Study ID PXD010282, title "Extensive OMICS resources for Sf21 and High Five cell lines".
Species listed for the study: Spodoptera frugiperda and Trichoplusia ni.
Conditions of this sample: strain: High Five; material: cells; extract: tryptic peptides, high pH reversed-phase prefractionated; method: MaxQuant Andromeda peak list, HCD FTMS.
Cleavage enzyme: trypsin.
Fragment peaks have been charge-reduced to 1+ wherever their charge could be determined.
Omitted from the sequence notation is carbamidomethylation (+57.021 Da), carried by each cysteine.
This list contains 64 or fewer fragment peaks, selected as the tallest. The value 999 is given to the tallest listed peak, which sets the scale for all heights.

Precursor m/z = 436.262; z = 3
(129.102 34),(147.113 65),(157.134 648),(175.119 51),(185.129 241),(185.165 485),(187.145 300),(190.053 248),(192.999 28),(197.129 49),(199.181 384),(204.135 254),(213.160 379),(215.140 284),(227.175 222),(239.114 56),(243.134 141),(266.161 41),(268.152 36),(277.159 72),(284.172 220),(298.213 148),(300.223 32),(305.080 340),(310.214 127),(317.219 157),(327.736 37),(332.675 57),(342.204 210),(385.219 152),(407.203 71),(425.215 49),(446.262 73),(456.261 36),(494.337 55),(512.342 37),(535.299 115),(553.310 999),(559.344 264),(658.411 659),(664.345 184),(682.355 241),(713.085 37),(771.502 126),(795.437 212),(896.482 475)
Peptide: ALLLTLEPATHK (0.99)
Calculated monoisotopic mass: 1305.7656 Da; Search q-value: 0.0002; Protein: EH domain-binding protein 1 (LOC113505705, A0A7E5WVJ8); Protein's organism: Trichoplusia ni; Measured neutral mass: 1305.764 Da; Stretches of unproven order: A1-L2
Peak identities:
553.310 → y5
157.134 → a2
896.482 → y8
199.181 → internal LL-CO
187.145 → internal LT-CO
215.140 → internal LT
185.129 → b2
682.355 → y6
227.175 → internal LL
284.172 → y2
795.437 → y7
664.345 → y6-H2O
385.219 → y3
298.213 → b3
243.134 → internal LE
535.299 → y5-H2O
277.159 → y5(2+)
407.203 → internal PATH
147.113 → y1
332.675 → y6-H2O(2+)
239.114 → internal TH
494.337 → b5-H2O
197.129 → internal LT-H2O
266.161 → y2-H2O
512.342 → b5
456.261 → y4
268.152 → y5-H2O(2+)
129.102 → y1-H2O